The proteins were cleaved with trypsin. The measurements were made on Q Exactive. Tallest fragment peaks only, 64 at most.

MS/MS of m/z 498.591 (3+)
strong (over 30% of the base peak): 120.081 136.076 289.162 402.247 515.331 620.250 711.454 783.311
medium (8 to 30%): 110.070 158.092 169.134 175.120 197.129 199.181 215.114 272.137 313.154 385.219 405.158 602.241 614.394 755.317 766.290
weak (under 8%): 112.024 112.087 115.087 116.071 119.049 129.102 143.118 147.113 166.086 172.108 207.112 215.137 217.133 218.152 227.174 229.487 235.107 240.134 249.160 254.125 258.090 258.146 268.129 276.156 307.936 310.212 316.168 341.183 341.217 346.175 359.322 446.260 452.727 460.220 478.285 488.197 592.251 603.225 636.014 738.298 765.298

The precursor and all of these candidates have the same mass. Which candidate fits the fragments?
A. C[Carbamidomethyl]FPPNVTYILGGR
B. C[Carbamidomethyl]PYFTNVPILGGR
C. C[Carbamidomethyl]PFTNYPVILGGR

C[Carbamidomethyl]PFTNYPVILGGR, choice C.

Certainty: confident
Labelled peaks: y1 at 175.120, y3 at 289.162, y4 at 402.247, y5 at 515.331, y6 at 614.394, y7 at 711.454, b2 at 258.090, b3 at 405.158, b5 at 620.250, b6 at 783.311, y1-NH3 at 158.092, y2-NH3 at 215.114, y3-NH3 at 272.137, y4-NH3 at 385.219, b4-H2O at 488.197, b5-H2O at 602.241, b5-NH3 at 603.225, b6-H2O at 765.298, b6-NH3 at 766.290, a5 at 592.251, a6 at 755.317, int PV-CO at 169.134, int PV at 197.129, int IL-CO at 199.181, int IL at 227.174, int PVI at 310.212, int ILGG at 341.217, int PFT at 346.175, int PFTN at 460.220, imm(R-NH3) at 112.087, imm(F) at 120.081, imm(Y) at 136.076